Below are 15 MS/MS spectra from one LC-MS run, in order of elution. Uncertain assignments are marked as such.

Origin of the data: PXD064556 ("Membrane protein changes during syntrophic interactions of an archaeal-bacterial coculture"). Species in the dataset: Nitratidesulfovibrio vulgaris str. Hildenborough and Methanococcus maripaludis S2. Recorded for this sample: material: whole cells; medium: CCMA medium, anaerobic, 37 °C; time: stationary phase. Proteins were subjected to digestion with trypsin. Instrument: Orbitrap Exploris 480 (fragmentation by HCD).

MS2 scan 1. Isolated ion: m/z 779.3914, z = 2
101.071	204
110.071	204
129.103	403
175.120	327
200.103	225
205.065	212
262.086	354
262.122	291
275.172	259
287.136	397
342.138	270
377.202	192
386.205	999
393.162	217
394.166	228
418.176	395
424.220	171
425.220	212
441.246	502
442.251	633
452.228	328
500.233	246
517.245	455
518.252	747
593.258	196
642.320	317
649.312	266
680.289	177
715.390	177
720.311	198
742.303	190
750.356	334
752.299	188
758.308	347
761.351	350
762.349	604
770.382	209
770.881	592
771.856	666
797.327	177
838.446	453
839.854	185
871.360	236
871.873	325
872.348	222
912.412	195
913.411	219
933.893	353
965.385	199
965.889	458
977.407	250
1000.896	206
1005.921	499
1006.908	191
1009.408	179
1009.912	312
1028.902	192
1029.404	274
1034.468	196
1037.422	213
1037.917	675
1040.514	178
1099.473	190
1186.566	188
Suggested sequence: KNEFSNPVGHATEK
Reliability: 0.90
Fragment ions: y(3)+ at 377.202, y(6)+ at 642.320, y(8)+ at 838.446, y(11)+ at 1186.566, y(1)-H2O+ at 129.103, y(12)-H2O++ at 649.312, p-H2O++ at 770.382, p-NH3++ at 770.881, imm H at 110.071

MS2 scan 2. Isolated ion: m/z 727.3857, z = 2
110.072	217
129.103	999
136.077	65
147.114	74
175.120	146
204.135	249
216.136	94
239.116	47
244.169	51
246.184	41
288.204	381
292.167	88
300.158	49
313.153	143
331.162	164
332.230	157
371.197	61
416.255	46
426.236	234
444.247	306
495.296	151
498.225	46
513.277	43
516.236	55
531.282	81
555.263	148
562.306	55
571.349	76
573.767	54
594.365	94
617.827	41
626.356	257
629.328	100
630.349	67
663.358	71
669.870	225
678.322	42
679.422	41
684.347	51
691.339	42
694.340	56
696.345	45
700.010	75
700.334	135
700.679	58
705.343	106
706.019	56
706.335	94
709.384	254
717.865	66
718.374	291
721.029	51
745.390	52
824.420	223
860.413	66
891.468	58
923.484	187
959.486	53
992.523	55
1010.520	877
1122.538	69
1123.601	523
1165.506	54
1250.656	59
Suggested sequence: DSKLSVDDVYKGK
Reliability: 0.99
Fragment ions: y(1)+ at 147.114, y(2)+ at 204.135, y(3)+ at 332.230, y(4)+ at 495.296, y(5)+ at 594.365, y(7)+ at 824.420, y(8)+ at 923.484, y(9)+ at 1010.520, y(10)+ at 1123.601, y(10)++ at 562.306, y(11)++ at 626.356, y(12)++ at 669.870, b(3)+ at 331.162, b(4)+ at 444.247, b(5)+ at 531.282, b(6)+ at 630.349, b(10)+ at 1122.538, y(1)-H2O+ at 129.103, b(3)-H2O+ at 313.153, b(4)-H2O+ at 426.236, a(4)+ at 416.255, p-H2O++ at 718.374, int SK at 216.136, int YK at 292.167, imm Y at 136.077

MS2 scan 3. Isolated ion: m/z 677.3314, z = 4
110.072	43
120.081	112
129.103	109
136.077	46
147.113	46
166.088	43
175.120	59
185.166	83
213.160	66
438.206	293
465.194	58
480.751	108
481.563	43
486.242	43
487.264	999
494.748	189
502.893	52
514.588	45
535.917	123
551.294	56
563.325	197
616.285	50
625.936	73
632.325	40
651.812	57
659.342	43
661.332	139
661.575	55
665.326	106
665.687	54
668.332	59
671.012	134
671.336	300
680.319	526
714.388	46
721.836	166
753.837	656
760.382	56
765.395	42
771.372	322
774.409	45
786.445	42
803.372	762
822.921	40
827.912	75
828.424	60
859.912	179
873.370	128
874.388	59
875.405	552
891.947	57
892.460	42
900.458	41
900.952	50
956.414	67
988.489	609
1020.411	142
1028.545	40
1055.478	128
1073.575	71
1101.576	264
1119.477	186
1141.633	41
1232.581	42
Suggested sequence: FARQEGADLIVM(ox)GANTREEDPGASR
Reliability: 0.90
Fragment ions: y(1)+ at 175.120, y(5)+ at 487.264, y(11)++ at 616.285, y(12)++ at 651.812, y(13)++ at 680.319, y(14)++ at 753.837, y(14)+++ at 502.893, y(15)++ at 803.372, y(15)+++ at 535.917, y(16)++ at 859.912, b(7)+ at 760.382, b(8)+ at 875.405, b(8)++ at 438.206, b(9)+ at 988.489, b(9)++ at 494.748, b(10)+ at 1101.576, b(10)++ at 551.294, y(14)-CH4SO++ at 721.836, y(15)-CH4SO++ at 771.372, y(16)-CH4SO++ at 827.912, a(10)+ at 1073.575, p-CH4SO++++ at 661.332, int IV-CO at 185.166, int IV at 213.160, imm F at 120.081

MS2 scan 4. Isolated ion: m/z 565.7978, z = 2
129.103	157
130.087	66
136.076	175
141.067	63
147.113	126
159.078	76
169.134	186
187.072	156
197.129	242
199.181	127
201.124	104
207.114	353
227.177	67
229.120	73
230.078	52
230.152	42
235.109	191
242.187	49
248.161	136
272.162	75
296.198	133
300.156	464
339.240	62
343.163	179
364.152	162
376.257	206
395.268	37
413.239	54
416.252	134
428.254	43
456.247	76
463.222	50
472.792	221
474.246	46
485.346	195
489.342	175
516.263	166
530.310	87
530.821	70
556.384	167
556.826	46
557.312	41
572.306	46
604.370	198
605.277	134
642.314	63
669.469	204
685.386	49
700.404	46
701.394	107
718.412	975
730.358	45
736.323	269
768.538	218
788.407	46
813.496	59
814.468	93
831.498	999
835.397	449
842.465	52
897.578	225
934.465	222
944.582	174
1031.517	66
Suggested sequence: VPVVMMNANR
Reliability: 0.99
Fragment ions: y(4)+ at 474.246, y(6)+ at 736.323, y(7)+ at 835.397, y(8)+ at 934.465, y(9)+ at 1031.517, y(9)++ at 516.263, b(2)+ at 197.129, b(3)+ at 296.198, b(4)+ at 395.268, a(2)+ at 169.134
Another precursor seems to contribute: ADILNDIKTK [z=2] - y(1)+ at 147.113, b(2)+ at 187.072, y(2)+ at 248.161, b(3)+ at 300.156, y(3)+ at 376.257, b(4)+ at 413.239, y(4)+ at 489.342, y(5)+ at 604.370, b(6)+ at 642.314, y(6)+ at 718.412, y(7)+ at 831.498, y(8)+ at 944.582

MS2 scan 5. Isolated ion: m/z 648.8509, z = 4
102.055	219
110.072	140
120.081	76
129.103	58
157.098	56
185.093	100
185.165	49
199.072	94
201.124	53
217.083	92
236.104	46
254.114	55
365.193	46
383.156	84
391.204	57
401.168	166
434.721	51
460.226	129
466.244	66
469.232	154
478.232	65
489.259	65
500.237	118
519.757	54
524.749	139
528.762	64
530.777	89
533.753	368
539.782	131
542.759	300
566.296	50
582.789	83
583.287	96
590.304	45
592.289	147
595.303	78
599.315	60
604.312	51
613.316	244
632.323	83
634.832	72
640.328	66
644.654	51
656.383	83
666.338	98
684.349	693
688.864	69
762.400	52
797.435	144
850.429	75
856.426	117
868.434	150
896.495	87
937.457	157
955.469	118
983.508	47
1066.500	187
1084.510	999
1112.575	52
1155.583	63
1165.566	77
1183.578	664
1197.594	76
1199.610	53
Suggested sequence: KVTVLDPGGTTFLVGEQVDKGEFR
Reliability: 0.60
Other possibilities: something else (prob. 0.40)
Fragment ions: y(10)++ at 582.789, y(11)++ at 632.323, y(12)++ at 688.864, y(13)++ at 762.400, imm E at 102.055, imm F at 120.081, y(10)++ iso1 at 583.287

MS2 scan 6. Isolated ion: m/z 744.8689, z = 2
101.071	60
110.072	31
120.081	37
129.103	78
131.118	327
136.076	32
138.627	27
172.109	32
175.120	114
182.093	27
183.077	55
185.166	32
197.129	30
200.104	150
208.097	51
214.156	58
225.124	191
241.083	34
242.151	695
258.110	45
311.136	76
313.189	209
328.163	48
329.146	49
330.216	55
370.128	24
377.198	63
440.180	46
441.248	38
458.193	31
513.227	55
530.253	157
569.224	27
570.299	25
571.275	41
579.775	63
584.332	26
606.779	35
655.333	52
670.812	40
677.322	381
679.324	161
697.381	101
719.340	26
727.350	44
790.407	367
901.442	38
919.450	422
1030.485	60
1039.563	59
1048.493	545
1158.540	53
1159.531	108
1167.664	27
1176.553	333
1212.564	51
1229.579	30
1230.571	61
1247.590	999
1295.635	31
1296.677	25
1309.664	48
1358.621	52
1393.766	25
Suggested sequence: IQAQEELFHAM(ox)R
Reliability: 0.98
Fragment ions: y(1)+ at 175.120, y(4)+ at 530.253, y(5)+ at 677.322, y(6)+ at 790.407, y(7)+ at 919.450, y(8)+ at 1048.493, y(9)+ at 1176.553, y(10)+ at 1247.590, b(2)+ at 242.151, b(3)+ at 313.189, b(4)+ at 441.248, y(4)-NH3+ at 513.227, y(7)-H2O+ at 901.442, y(8)-H2O+ at 1030.485, y(9)-H2O+ at 1158.540, y(9)-NH3+ at 1159.531, y(9)-H2O++ at 579.775, y(10)-H2O+ at 1229.579, y(10)-NH3+ at 1230.571, y(11)-NH3+ at 1358.621, y(11)-H2O++ at 679.324, b(2)-NH3+ at 225.124, a(2)+ at 214.156, int QA-CO at 172.109, int QA at 200.104, int QE at 258.110, int AQE-H2O at 311.136, int QAQ at 328.163, int AQE at 329.146, int AQEE at 458.193, imm Q at 101.071, imm H at 110.072, imm F at 120.081

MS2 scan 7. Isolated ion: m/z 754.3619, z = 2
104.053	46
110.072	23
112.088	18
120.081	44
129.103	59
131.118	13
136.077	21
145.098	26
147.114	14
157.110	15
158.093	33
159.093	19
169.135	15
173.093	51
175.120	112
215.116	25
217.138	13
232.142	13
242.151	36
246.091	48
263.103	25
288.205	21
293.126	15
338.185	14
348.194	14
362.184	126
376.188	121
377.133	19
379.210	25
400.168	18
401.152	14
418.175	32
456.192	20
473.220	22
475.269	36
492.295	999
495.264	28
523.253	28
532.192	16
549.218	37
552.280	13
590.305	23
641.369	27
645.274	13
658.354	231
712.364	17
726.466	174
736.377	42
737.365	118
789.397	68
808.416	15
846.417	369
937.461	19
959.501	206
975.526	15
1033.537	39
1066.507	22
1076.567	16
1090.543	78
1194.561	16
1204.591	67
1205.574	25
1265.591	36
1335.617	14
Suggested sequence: TAMNMLGMPSGELR
Reliability: 0.99
Fragment ions: y(1)+ at 175.120, y(2)+ at 288.205, y(6)+ at 658.354, y(7)+ at 789.397, y(8)+ at 846.417, y(9)+ at 959.501, y(10)+ at 1090.543, y(11)+ at 1204.591, y(12)+ at 1335.617, b(2)+ at 173.093, b(4)+ at 418.175, b(5)+ at 549.218, y(1)-H2O+ at 157.110, y(1)-NH3+ at 158.093, b(4)-H2O+ at 400.168, b(4)-NH3+ at 401.152, b(5)-NH3+ at 532.192, b(6)-NH3+ at 645.274, a(2)+ at 145.098, int MNM at 377.133, imm M at 104.053, imm R-NH3 at 112.088

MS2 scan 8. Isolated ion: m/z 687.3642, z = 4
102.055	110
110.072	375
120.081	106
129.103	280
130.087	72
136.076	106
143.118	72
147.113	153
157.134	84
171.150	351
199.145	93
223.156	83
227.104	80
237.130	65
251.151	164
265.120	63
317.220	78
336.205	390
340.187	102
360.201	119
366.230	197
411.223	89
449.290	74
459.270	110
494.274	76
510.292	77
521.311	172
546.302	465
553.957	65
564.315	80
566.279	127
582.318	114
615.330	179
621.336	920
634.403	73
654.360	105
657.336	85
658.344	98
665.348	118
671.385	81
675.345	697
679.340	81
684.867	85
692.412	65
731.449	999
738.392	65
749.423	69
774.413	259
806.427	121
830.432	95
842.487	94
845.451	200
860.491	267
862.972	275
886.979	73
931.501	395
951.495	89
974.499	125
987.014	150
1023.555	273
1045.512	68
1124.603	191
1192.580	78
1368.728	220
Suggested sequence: ALIHTAHDADFKPELLEAVESVNAR
Reliability: 0.90
Fragment ions: y(3)+ at 360.201, y(4)+ at 459.270, y(5)+ at 546.302, y(6)+ at 675.345, y(7)+ at 774.413, y(8)+ at 845.451, y(9)+ at 974.499, b(10)+ at 1045.512, b(11)+ at 1192.580, b(15)++ at 830.432, b(15)+++ at 553.957, b(16)++ at 886.979, b(17)++ at 951.495, b(18)++ at 987.014, b(18)+++ at 658.344, y(6)-H2O+ at 657.336, a(2)+ at 157.134, int PEL at 340.187, int PELLE at 582.318, imm E at 102.055, imm H at 110.072, imm F at 120.081
Another precursor seems to contribute: VVHLDKPFTYEPLGFGIK [z=3] - y(1)+ at 147.113, b(2)+ at 199.145, y(3)+ at 317.220, b(3)+ at 336.205, b(4)+ at 449.290, y(5)+ at 521.311, b(5)+ at 564.315, b(6)+ at 692.412, y(7)+ at 731.449, y(8)+ at 860.491, y(9)+ at 1023.555, y(10)+ at 1124.603, y(12)+ at 1368.728

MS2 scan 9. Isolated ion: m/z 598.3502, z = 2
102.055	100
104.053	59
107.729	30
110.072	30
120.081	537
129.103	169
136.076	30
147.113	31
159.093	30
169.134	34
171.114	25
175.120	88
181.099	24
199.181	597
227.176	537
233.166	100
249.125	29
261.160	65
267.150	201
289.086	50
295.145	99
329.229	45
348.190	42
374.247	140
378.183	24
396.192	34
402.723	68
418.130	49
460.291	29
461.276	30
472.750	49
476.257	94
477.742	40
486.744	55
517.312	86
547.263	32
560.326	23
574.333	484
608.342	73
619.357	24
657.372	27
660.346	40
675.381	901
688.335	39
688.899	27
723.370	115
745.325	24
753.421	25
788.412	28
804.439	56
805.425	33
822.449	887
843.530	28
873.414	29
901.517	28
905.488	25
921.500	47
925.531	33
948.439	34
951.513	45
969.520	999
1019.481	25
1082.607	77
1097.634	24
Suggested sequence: LLFFTGGTALR
Reliability: 0.99
Fragment ions: y(1)+ at 175.120, y(4)+ at 460.291, y(5)+ at 517.312, y(6)+ at 574.333, y(7)+ at 675.381, y(8)+ at 822.449, y(9)+ at 969.520, y(10)+ at 1082.607, b(2)+ at 227.176, b(3)+ at 374.247, y(7)-H2O+ at 657.372, y(8)-H2O+ at 804.439, y(8)-NH3+ at 805.425, y(8)-H2O++ at 402.723, y(9)-H2O+ at 951.513, y(9)-H2O++ at 476.257, a(2)+ at 199.181, int LF-CO at 233.166, int FT at 249.125, int LF at 261.160, int FF-CO at 267.150, int FF at 295.145, int FFT-H2O at 378.183, int FFT at 396.192, imm F at 120.081

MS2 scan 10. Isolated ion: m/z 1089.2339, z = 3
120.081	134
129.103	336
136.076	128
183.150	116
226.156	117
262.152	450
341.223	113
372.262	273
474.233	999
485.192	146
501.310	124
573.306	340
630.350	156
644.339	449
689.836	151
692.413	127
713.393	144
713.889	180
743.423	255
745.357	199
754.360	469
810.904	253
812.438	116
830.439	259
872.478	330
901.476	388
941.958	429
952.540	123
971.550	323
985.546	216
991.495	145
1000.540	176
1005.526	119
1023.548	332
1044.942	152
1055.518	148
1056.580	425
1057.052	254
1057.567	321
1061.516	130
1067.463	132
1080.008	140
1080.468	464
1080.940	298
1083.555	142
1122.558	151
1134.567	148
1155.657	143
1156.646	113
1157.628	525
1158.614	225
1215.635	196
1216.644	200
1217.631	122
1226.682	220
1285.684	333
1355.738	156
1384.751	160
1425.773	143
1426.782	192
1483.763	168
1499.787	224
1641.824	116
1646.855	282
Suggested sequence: EAIKHLMEAPEEELFNVKWVEIEEPKK
Reliability: 0.90
Fragment ions: y(3)+ at 372.262, y(4)+ at 501.310, y(5)+ at 630.350, y(6)+ at 743.423, y(7)+ at 872.478, y(8)+ at 971.550, y(9)+ at 1157.628, b(6)+ at 692.413, b(9)+ at 1023.548, b(12)++ at 689.836, b(13)++ at 754.360, b(14)++ at 810.904, y(1)-H2O+ at 129.103, y(16)-NH3++ at 1000.540, b(9)-H2O+ at 1005.526, b(13)-H2O++ at 745.357, p-NH3+++ at 1083.555, int PEEE at 485.192, imm F at 120.081
Another precursor seems to contribute: ASASLVDGIKVDYYGTPTPISQVASVAVPDSR [z=3] - y(2)+ at 262.152, y(4)+ at 474.233, y(5)+ at 573.306, y(6)+ at 644.339, y(8)+ at 830.439, y(9)+ at 901.476, y(12)+ at 1215.635, y(14)+ at 1425.773

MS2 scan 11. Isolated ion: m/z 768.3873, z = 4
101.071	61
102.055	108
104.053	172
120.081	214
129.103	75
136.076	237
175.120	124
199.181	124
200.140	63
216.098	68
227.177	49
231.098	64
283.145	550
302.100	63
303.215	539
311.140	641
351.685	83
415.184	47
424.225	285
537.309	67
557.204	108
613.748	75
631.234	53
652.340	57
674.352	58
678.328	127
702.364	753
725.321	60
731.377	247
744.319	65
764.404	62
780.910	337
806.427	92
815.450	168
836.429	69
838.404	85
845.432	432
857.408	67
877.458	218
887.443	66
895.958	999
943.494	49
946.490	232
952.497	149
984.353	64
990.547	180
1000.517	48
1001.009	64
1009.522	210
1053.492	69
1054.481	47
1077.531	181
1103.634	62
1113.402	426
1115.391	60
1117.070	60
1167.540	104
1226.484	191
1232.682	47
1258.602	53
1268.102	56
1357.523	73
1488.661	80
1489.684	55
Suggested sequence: FYIIDGESQNLTEVNDEIIAKMEDKR
Reliability: 0.99
Fragment ions: y(1)+ at 175.120, y(2)+ at 303.215, y(5)+ at 678.328, y(6)+ at 806.427, y(7)+ at 877.458, y(8)+ at 990.547, y(9)+ at 1103.634, y(10)+ at 1232.682, y(11)++ at 674.352, y(12)++ at 731.377, y(13)++ at 780.910, y(14)++ at 845.432, y(15)++ at 895.958, y(16)++ at 952.497, y(17)++ at 1009.522, y(19)++ at 1117.070, b(2)+ at 311.140, b(3)+ at 424.225, b(4)+ at 537.309, b(5)+ at 652.340, b(7)+ at 838.404, b(9)+ at 1053.492, b(10)+ at 1167.540, y(14)-H2O++ at 836.429, y(15)-NH3++ at 887.443, y(16)-H2O++ at 943.494, y(17)-H2O++ at 1000.517, y(17)-NH3++ at 1001.009, y(22)-H2O++ at 1258.602, a(2)+ at 283.145, int II-CO at 199.181, int AK at 200.140, int SQ at 216.098, int II at 227.177, int TE at 231.098, int DGE at 302.100, int IDGE at 415.184, imm Q at 101.071, imm E at 102.055, imm M at 104.053, imm F at 120.081, imm Y at 136.076

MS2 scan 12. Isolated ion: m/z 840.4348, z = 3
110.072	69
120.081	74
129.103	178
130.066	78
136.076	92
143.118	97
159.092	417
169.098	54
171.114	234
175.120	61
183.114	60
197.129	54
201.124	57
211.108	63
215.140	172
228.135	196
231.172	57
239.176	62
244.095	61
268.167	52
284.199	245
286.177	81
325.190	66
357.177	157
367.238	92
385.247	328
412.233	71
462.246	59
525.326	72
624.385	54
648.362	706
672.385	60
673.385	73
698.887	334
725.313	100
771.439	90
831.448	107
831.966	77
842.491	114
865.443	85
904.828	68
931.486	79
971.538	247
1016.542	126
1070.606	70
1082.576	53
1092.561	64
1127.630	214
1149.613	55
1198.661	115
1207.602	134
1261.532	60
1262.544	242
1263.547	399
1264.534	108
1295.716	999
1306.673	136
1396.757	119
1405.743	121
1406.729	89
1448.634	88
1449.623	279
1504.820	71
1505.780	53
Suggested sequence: LNEMGIEDIVVVDNLSTSEKWK
Reliability: 0.90
Fragment ions: y(7)+ at 865.443, y(9)+ at 1092.561, y(10)+ at 1207.602, y(11)+ at 1306.673, y(12)+ at 1405.743, y(13)+ at 1504.820, y(16)++ at 931.486, y(18)++ at 1016.542, b(2)+ at 228.135, b(3)+ at 357.177, y(1)-H2O+ at 129.103, b(2)-NH3+ at 211.108, imm W at 159.092
Another precursor seems to contribute: VAITPAGVEAFVLAGHK [z=2] - b(2)+ at 171.114, b(3)+ at 284.199, b(4)+ at 385.247, y(4)+ at 412.233, y(6)+ at 624.385, y(8)+ at 842.491, y(9)+ at 971.538, y(10)+ at 1070.606, y(11)+ at 1127.630, y(12)+ at 1198.661, y(13)+ at 1295.716, y(14)+ at 1396.757

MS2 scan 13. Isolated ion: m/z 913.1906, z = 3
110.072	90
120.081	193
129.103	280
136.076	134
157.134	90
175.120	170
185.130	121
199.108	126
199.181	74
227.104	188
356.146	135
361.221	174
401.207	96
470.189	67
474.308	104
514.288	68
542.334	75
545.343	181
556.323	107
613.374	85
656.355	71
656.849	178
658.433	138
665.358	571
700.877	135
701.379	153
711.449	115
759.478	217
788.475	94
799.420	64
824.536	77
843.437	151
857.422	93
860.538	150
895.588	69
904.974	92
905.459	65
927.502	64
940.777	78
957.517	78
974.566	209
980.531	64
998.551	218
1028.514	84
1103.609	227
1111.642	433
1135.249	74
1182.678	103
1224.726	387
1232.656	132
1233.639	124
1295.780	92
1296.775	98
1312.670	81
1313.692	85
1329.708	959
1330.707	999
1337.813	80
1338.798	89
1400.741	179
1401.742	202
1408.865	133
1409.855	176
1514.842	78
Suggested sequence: IADTLGLDKALIIAPEENTTLALSVR
Reliability: 0.99
Fragment ions: y(1)+ at 175.120, y(3)+ at 361.221, y(4)+ at 474.308, y(5)+ at 545.343, y(6)+ at 658.433, y(7)+ at 759.478, y(9)+ at 974.566, y(10)+ at 1103.609, y(11)+ at 1232.656, y(12)+ at 1329.708, y(12)++ at 665.358, y(13)+ at 1400.741, y(13)++ at 700.877, b(2)+ at 185.130, b(4)+ at 401.207, b(5)+ at 514.288, b(8)+ at 799.420, b(10)+ at 998.551, b(11)+ at 1111.642, b(11)++ at 556.323, b(12)+ at 1224.726, b(13)+ at 1337.813, b(14)+ at 1408.865, y(12)-NH3+ at 1312.670, y(12)-H2O++ at 656.355, y(12)-NH3++ at 656.849, a(2)+ at 157.134, int PE-CO at 199.108, int PE at 227.104, int PEE at 356.146, int PEEN at 470.189, y(13)++ iso1 at 701.379, y(12)+ iso1 at 1330.707, y(13)+ iso1 at 1401.742

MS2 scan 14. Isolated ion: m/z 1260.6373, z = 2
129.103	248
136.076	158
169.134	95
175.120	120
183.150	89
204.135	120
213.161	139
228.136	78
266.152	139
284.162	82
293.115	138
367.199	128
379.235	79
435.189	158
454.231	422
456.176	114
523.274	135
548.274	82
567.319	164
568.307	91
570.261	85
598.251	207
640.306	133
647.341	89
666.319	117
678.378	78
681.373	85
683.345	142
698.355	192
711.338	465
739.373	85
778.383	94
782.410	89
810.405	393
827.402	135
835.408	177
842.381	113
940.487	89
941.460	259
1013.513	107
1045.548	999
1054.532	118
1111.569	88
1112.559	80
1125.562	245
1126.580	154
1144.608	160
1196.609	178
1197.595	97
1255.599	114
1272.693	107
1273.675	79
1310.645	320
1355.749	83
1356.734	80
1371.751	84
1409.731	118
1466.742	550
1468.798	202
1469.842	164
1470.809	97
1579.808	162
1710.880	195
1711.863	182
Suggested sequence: AAYEYLVMLGVNAGQLEMISYGK
Reliability: 0.99
Fragment ions: y(2)+ at 204.135, y(3)+ at 367.199, y(4)+ at 454.231, y(5)+ at 567.319, y(6)+ at 698.355, y(7)+ at 827.402, y(8)+ at 940.487, y(10)+ at 1125.562, y(11)+ at 1196.609, y(12)+ at 1310.645, y(13)+ at 1409.731, y(14)+ at 1466.742, y(15)+ at 1579.808, y(16)+ at 1710.880, b(4)+ at 435.189, b(5)+ at 598.251, b(6)+ at 711.338, b(7)+ at 810.405, b(8)+ at 941.460, b(9)+ at 1054.532, b(10)+ at 1111.569, y(1)-H2O+ at 129.103, a(5)+ at 570.261, a(6)+ at 683.345, a(7)+ at 782.410, int LV at 213.161, int YE at 293.115, int YEY at 456.176, imm Y at 136.076

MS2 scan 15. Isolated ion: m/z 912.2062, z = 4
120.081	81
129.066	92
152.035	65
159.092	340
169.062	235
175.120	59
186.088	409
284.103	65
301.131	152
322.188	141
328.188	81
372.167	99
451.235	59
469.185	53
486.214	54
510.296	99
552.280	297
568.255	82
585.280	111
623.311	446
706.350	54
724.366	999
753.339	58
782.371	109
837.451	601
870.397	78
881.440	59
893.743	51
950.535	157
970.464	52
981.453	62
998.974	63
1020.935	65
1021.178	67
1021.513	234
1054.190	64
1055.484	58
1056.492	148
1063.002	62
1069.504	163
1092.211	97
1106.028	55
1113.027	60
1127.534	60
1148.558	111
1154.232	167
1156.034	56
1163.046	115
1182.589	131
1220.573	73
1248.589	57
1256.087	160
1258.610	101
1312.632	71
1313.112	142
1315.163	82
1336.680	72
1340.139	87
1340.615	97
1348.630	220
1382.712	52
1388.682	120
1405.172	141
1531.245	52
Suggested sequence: GQWNVDGLFLDEEAHRVEVDGEEALLTATEFR
Reliability: 0.90
Fragment ions: y(1)+ at 175.120, y(2)+ at 322.188, y(3)+ at 451.235, y(4)+ at 552.280, y(5)+ at 623.311, y(6)+ at 724.366, y(7)+ at 837.451, y(8)+ at 950.535, y(12)+ at 1336.680, y(22)++ at 1258.610, y(23)++ at 1315.163, y(24)++ at 1388.682, y(27)++ at 1531.245, y(27)+++ at 1021.178, y(28)+++ at 1054.190, y(29)+++ at 1092.211, y(30)+++ at 1154.232, b(2)+ at 186.088, b(3)+ at 372.167, b(4)+ at 486.214, b(5)+ at 585.280, b(22)++ at 1248.589, b(23)++ at 1313.112, b(24)++ at 1348.630, b(25)++ at 1405.172, y(6)-H2O+ at 706.350, y(16)-NH3++ at 881.440, b(2)-NH3+ at 169.062, b(4)-NH3+ at 469.185, b(5)-NH3+ at 568.255, int WN at 301.131, imm F at 120.081, imm W at 159.092, y(27)+++ iso1 at 1021.513
Another precursor seems to contribute: DVILSIIGMVGADGATYK [z=2] - b(3)+ at 328.188, y(8)+ at 782.371, y(11)+ at 1069.504, y(12)+ at 1182.589, y(14)+ at 1382.712